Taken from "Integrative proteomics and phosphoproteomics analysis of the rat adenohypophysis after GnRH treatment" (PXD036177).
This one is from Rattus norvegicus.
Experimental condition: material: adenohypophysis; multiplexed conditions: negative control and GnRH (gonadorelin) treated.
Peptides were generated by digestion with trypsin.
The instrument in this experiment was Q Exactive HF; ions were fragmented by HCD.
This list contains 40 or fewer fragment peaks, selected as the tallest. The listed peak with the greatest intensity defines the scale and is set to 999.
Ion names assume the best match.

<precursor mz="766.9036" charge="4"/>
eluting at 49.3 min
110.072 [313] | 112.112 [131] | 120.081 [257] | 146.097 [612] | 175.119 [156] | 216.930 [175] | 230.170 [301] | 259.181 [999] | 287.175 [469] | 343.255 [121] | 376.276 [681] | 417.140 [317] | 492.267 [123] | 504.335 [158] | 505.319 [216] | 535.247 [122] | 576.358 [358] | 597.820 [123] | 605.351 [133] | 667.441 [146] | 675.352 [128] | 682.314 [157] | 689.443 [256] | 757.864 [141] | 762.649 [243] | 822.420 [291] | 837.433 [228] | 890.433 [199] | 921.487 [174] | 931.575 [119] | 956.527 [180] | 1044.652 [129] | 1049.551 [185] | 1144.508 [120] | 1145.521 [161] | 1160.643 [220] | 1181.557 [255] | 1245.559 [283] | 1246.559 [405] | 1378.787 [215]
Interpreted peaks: 376.276 y1+; 504.335 y3+; 837.433 y6+; 956.527 b6+; 597.820 b8++; 762.649 p-NH3++++; 110.072 H immonium; 230.170 tag ion
Hits:
1. (+229.16)-ELENLQHTVEELQAQVHSMDGAK(+229.16) - 60%
Observed mass: 3063.585 Da
Probable co-eluting peptide: (+229.16)-STGEAFVQFASQEIAEK(+229.16), charge 3, m/z 767.41; its peaks: 505.319 y2+; 576.358 y3+; 675.352 b5+; 689.443 y4+; 822.420 b6+; 921.487 b7+; 1049.551 b8+